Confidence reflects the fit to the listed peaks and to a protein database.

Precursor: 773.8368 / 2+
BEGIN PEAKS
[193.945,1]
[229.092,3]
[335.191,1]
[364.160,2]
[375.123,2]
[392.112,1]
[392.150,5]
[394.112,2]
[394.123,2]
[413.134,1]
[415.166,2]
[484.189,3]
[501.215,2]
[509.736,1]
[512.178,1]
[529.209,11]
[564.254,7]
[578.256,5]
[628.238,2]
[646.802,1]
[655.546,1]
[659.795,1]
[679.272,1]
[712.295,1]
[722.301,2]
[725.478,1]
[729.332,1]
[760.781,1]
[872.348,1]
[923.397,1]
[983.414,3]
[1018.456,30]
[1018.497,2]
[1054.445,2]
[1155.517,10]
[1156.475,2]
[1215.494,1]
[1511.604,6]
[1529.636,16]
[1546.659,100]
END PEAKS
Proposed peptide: NNYHPIEDAC[Carbamidomethyl]WK (probable, 90%)
Monoisotopic mass: 1545.6671 Da | Error: -5.2 ppm | Cleavages seen: 6 of 11 | From protein: DNA ligase (LIG1, A0A3S5ZPU0) | Observed mass: 1545.659 Da | Order not shown by the fragments: P5-E7, C10-K12
Explained peaks:
BEGIN PEAKS
[193.945,1] none
[229.092,3] b2
[335.191,1] none
[364.160,2] a3
[375.123,2] b3-17
[392.112,1] none
[392.150,5] b3
[394.112,2] none
[394.123,2] none
[413.134,1] none
[415.166,2] NYH internal
[484.189,3] none
[501.215,2] y8-17(2+)
[509.736,1] y8(2+)
[512.178,1] b4-17
[529.209,11] b4
[564.254,7] y4
[578.256,5] y9(2+)
[628.238,2] none
[646.802,1] none
[655.546,1] none
[659.795,1] y10(2+)
[679.272,1] y5
[712.295,1] none
[722.301,2] none
[725.478,1] none
[729.332,1] none
[760.781,1] none
[872.348,1] none
[923.397,1] none
[983.414,3] b8
[1018.456,30] y8
[1018.497,2] none
[1054.445,2] b9
[1155.517,10] y9
[1156.475,2] none
[1215.494,1] none
[1511.604,6] none
[1529.636,16] none
[1546.659,100] prec
END PEAKS

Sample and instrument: The sample originates from Bos taurus. Sample details: strain: Holstein (donor dams); material: pooled embryos; setting: developed in vivo; time: 8-12 cell stage. Enzyme used for proteolysis: trypsin. Measurements were performed with timsTOF Pro as the instrument.